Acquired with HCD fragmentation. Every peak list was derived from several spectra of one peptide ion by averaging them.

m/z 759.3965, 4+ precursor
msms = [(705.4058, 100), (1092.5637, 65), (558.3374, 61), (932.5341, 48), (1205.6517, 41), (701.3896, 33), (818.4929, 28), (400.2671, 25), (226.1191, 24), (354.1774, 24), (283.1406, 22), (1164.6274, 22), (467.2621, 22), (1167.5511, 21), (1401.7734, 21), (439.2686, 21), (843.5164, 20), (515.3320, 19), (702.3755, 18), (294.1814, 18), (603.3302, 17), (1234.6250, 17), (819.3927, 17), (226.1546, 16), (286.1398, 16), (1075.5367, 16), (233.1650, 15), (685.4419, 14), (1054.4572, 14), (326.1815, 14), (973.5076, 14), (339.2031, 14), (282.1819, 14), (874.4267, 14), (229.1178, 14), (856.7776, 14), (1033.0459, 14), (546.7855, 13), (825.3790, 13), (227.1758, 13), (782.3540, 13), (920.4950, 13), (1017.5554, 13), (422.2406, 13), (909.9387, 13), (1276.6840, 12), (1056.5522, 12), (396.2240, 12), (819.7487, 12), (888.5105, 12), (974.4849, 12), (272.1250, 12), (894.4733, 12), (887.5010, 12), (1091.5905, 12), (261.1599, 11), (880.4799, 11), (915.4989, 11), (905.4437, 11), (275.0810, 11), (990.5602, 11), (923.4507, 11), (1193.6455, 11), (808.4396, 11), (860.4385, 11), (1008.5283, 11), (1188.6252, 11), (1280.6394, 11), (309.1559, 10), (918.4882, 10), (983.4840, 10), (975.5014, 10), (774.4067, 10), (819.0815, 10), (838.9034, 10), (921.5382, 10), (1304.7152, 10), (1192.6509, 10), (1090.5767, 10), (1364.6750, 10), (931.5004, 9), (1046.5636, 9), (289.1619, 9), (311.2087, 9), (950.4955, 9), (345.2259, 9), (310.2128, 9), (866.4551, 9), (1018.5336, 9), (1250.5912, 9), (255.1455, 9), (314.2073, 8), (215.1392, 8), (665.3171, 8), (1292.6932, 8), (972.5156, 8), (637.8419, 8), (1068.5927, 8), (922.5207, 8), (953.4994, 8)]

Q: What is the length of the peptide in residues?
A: Peptide length = 28 residues.

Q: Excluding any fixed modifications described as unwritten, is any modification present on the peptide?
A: Reportable modification: yes; carbamidomethylation on C20.

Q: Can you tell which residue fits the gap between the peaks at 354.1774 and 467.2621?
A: Here the gap is 113.0847, a match for leucine or isoleucine (L/I) with its residue mass of 113.0841.

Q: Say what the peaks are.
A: internal-GPA at 226.1191, internal-PK at 226.1546, internal-LL at 227.1758, internal-LF-CO at 233.1650, a4 at 255.1455, internal-LF at 261.1599, internal-C[Carbamidomethyl]N at 275.0810, internal-PAL at 282.1819, b4 at 283.1406, internal-PVL at 310.2128, a5 at 326.1815, internal-GPAL at 339.2031, b5 at 354.1774, y3 at 400.2671, a6 at 439.2686, b6 at 467.2621, y9++ at 546.7855, y5 at 558.3374, y10++ at 603.3302, y12++ at 701.3896, y6 at 705.4058, y7 at 818.4929, y21+++ at 819.0815, y22+++ at 856.7776, y23+++ at 894.4733, y8 at 932.5341, y25+++ at 950.4955, y17-H2O++ at 975.5014, y18++ at 1033.0459, y9-NH3 at 1075.5367, y9 at 1092.5637, y10-NH3 at 1188.6252, y10 at 1205.6517, y11 at 1304.7152, y12 at 1401.7734

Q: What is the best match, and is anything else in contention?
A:
- AGGPALLFENPKGYSMPVLC[Carbamidomethyl]NLFGTPKR [firm, 99%]